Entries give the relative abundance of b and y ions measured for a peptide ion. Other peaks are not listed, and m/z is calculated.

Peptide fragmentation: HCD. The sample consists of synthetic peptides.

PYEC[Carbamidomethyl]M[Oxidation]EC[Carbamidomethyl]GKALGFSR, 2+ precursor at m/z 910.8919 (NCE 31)
175.119 29 y1
261.123 75 b2
262.151 26 y2
390.166 69 b3
409.219 15 y3
466.241 100 y4
550.197 26 b4
579.325 62 y5
636.297 5 y11²⁺
650.362 98 y6
697.232 5 b5
716.312 35 y12²⁺
778.457 22 y7
780.834 38 y13²⁺
826.275 11 b6
835.478 63 y8
862.365 31 y14²⁺
995.509 88 y9
1124.552 60 y10
1171.422 9 b9
1271.587 16 y11
1355.543 4 b11
1431.618 17 y12
1560.660 15 y13

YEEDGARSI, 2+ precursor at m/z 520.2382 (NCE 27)
132.102 1 y1
219.134 2 y2
252.150 1 y5²⁺
293.113 51 b2
309.664 1 y6²⁺
374.185 1 y7²⁺
375.235 4 y3
411.175 1 b7²⁺
422.156 5 b3
438.707 1 y8²⁺
446.272 3 y4
454.691 1 b8²⁺
503.294 25 y5
537.183 3 b4
594.204 1 b5
618.321 32 y6
747.363 100 y7
821.342 2 b7
876.406 24 y8
908.374 1 b8

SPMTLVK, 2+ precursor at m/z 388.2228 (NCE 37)
147.113 100 y1
185.092 31 b2
246.181 88 y2
316.133 5 b3
344.707 21 y6²⁺
359.265 25 y3
417.180 8 b4
460.313 50 y4
591.353 62 y5
688.406 6 y6

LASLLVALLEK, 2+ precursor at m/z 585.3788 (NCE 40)
147.113 35 y1
185.128 100 b2
272.160 60 b3
276.155 29 y2
385.245 25 b4
389.239 56 y3
498.329 10 b5
502.324 38 y4
573.361 61 y5
597.397 12 b6
668.434 4 b7
672.429 73 y6
785.513 59 y7
898.597 11 y8
985.629 33 y9
1056.666 14 y10

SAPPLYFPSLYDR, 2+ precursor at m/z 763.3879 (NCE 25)
159.076 1 b2
175.119 1 y1
256.129 1 b3
290.146 1 y2
353.182 1 b4
453.209 1 y3
466.266 1 b5
566.293 1 y4
629.329 1 b6
635.827 2 y10²⁺
653.325 1 y5
684.353 100 y11²⁺
719.872 1 y12²⁺
750.378 3 y6
776.398 1 b7
897.446 3 y7
1060.510 2 y8
1073.567 1 b10
1173.594 1 y9
1270.647 4 y10
1367.699 1 y11

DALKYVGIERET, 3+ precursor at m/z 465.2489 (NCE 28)
120.066 8 y1
187.071 20 b2
249.108 1 y2
267.630 1 y4²⁺
296.160 1 b5²⁺
300.155 5 b3
324.172 9 y5²⁺
345.695 1 b6²⁺
352.682 2 y6²⁺
374.205 2 b7²⁺
402.217 1 y7²⁺
405.209 12 y3
428.250 9 b4
483.748 1 y8²⁺
534.252 100 y4
547.796 19 y9²⁺
591.314 24 b5
604.338 31 y10²⁺
637.841 2 b11²⁺
639.856 2 y11²⁺
647.336 19 y5
690.382 5 b6
704.357 57 y6
747.404 27 b7
803.426 9 y7
860.488 1 b8
966.489 14 y8
1094.584 1 y9

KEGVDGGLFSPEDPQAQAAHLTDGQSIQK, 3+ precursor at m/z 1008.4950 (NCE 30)
147.113 10 y1
258.145 28 b2
275.171 24 y2
315.166 3 b3
388.255 7 y3
414.235 9 b4
475.287 11 y4
529.262 33 b5
563.796 18 y10²⁺
586.283 3 b6
599.315 7 y11²⁺
603.346 2 y5
634.833 5 y12²⁺
643.305 6 b7
660.367 34 y6
666.309 4 b13²⁺
698.863 4 y13²⁺
714.836 3 b14²⁺
734.381 10 y14²⁺
756.389 22 b8
775.394 10 y7
778.865 4 b15²⁺
798.410 2 y15²⁺
814.384 8 b16²⁺
846.937 100 y16²⁺
876.442 31 y8
878.413 5 b17²⁺
903.457 30 b9
904.450 17 y17²⁺
913.931 7 b18²⁺
949.450 3 b19²⁺
989.526 29 y9
990.489 49 b10
1017.498 41 y19²⁺
1017.979 48 b20²⁺
1061.014 26 y20²⁺
1074.521 11 b21²⁺
1126.585 25 y10
1134.548 16 y21²⁺
1182.559 13 b23²⁺
1191.090 3 y22²⁺
1197.622 22 y11
1211.069 3 b24²⁺
1216.584 8 b12
1219.601 6 y23²⁺
1248.112 13 y24²⁺
1268.659 15 y12
1275.099 5 b25²⁺
1305.625 8 y25²⁺
1318.615 9 b26²⁺
1331.611 59 b13
1375.157 6 b27²⁺
1383.670 4 y27²⁺
1396.718 7 y13
1439.186 4 b28²⁺
1448.191 3 y28²⁺
1467.755 5 y14
1556.723 3 b15
1627.760 3 b16
1692.866 5 y16
1897.893 3 b19

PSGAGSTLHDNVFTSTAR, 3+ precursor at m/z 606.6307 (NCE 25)
175.119 3 y1
185.092 23 b2
242.114 5 b3
313.151 10 b4
347.204 1 y3
370.172 2 b5
404.701 9 b9²⁺
434.236 5 y4
462.215 11 b10²⁺
519.236 20 b11²⁺
535.283 14 y5
558.252 3 b7
568.770 20 b12²⁺
574.278 15 y10²⁺
630.820 6 y11²⁺
642.304 4 b13²⁺
671.336 5 b8
681.344 5 y12²⁺
682.352 29 y6
724.860 6 y13²⁺
753.371 28 y14²⁺
781.420 5 y7
788.889 11 y15²⁺
808.395 4 b9
817.400 81 y16²⁺
860.916 100 y17²⁺
895.463 9 y8
1010.490 12 y9
1147.549 5 y10

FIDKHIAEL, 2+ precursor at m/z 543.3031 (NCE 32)
132.102 25 y1
261.160 16 b2
321.174 4 b5²⁺
332.182 5 y3
355.713 2 y6²⁺
376.187 8 b3
377.716 12 b6²⁺
413.227 26 y7²⁺
413.235 26 b7²⁺
445.266 2 y4
469.769 14 y8²⁺
477.756 33 b8²⁺
504.282 10 b4
582.325 20 y5
641.341 35 b5
710.420 15 y6
754.425 31 b6
825.446 100 y7
825.462 100 b7
938.531 14 y8
954.504 13 b8